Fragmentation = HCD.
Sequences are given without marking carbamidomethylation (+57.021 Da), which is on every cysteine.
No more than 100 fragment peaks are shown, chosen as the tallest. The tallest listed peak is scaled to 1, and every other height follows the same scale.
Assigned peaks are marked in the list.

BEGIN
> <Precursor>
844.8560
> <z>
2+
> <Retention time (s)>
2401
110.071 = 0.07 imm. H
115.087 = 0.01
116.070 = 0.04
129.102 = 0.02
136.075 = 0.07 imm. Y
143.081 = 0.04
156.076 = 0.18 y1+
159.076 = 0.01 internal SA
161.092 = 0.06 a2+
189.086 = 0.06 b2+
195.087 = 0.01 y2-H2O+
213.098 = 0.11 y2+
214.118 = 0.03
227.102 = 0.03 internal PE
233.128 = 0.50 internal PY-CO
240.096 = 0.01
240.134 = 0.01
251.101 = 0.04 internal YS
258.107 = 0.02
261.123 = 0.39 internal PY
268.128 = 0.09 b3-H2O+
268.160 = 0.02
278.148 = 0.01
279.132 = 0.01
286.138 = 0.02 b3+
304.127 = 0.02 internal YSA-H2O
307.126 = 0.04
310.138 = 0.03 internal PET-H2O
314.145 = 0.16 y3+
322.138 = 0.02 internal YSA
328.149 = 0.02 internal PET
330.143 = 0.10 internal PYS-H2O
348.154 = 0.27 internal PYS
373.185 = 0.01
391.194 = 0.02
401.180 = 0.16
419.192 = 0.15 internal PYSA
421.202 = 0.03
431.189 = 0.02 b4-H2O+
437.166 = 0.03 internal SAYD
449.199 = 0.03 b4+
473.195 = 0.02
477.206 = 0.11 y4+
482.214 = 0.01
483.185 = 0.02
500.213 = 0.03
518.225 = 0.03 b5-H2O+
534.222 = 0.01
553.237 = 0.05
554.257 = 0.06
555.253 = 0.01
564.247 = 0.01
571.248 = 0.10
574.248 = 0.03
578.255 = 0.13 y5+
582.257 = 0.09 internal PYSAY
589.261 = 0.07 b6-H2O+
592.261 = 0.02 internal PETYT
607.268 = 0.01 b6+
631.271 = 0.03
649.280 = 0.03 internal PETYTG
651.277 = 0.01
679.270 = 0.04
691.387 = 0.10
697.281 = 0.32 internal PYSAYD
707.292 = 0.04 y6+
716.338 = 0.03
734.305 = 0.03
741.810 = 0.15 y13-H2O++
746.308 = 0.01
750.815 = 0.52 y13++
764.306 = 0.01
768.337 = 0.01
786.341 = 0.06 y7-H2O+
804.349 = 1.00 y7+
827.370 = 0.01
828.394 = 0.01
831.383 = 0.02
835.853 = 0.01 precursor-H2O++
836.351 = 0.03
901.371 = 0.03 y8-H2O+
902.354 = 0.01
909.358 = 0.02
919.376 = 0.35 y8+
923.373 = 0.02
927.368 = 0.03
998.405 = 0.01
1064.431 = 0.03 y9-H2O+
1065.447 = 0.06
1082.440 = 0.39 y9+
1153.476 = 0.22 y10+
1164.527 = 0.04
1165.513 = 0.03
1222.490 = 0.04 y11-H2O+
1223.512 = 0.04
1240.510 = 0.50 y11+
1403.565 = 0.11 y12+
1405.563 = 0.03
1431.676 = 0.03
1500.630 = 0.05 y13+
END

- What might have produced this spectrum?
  {"STPYSAYDPETYTGH": "very high"}

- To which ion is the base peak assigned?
  It is y7+ at m/z 804.349: the last 7 residues (PETYTGH), charge 1+.